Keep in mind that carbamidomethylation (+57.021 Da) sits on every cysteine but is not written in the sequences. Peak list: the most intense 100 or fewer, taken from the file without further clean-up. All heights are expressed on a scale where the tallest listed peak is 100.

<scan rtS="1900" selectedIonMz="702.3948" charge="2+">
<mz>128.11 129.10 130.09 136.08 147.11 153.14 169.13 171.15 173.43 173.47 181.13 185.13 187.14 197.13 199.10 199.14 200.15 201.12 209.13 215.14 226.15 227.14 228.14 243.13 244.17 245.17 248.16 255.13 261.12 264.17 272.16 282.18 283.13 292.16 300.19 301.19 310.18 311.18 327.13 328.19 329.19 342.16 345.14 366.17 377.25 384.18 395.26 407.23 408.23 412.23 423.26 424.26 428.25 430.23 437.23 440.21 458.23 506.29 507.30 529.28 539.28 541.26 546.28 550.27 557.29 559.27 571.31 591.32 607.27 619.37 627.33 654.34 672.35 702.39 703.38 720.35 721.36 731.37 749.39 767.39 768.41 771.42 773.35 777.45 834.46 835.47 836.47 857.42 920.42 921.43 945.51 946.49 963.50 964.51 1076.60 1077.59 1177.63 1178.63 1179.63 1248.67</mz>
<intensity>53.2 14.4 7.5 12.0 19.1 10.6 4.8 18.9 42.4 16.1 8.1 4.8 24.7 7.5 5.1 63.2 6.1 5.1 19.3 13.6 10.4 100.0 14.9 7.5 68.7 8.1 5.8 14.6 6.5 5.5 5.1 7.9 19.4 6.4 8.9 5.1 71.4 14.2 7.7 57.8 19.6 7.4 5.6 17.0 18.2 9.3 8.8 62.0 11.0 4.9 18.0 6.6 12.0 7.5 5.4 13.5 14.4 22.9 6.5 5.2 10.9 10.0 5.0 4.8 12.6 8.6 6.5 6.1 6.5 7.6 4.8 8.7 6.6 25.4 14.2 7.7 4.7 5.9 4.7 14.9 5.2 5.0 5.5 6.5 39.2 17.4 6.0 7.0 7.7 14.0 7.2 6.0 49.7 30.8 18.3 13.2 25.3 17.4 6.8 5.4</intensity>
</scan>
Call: [Acetyl]-IATIEGSAIVYPK
Chance of being right: 85%
Close rivals: none close
Modifications: acetylation on the N-terminus | Monoisotopic mass: 1402.7708 Da | Mass error: +3.0 ppm | Bond coverage: 11 of 12 | Protein match: Oxidoreductase, NAD-binding domain protein (wlbA, D5RFG6) | Organism: Fusobacterium nucleatum | Measured neutral mass: 1402.775 Da | Residues the ladder does not order: S7-A8
Fragment annotation: 147.11 y(1), 244.17 y(2), 407.23 y(3), 506.29 y(4), 619.37 y(5), 777.45 y(7), 834.46 y(8), 963.50 y(9), 1076.60 y(10), 1177.63 y(11), 1248.67 y(12), 227.14 b(2), 328.19 b(3), 627.33 b(6), 129.10 y(1)-18, 130.09 y(1)-17, 226.15 y(2)-18, 945.51 y(9)-18, 946.49 y(9)-17, 209.13 b(2)-18, 310.18 b(3)-18, 423.26 b(4)-18, 767.39 b(8)-18, 128.11 a(1), 199.14 a(2), 300.19 a(3), 702.39 parent^2+, 185.13 internal-AI, 187.14 internal-TI-28, 197.13 internal-TI-18, 215.14 internal-TI, 243.13 internal-IE, 261.12 internal-YP, 272.16 internal-SAI, 345.14 internal-EGSA, 136.08 imm Y, 200.15 a(2) M+1, 228.14 b(2) M+1, 245.17 y(2) M+1, 311.18 b(3)-18 M+1, 329.19 b(3) M+1, 408.23 y(3) M+1, 507.30 y(4) M+1, 835.47 y(8) M+1, 836.47 y(8) M+2, 964.51 y(9) M+1, 1077.59 y(10) M+1, 1178.63 y(11) M+1, 1179.63 y(11) M+2

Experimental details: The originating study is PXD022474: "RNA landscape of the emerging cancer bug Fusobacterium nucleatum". Species: Fusobacterium nucleatum subsp. nucleatum ATCC 23726. The sample: strain: ATCC 23726. The protease here was trypsin. The peptide ions were fragmented by HCD; the mass spectrometer was Orbitrap Fusion.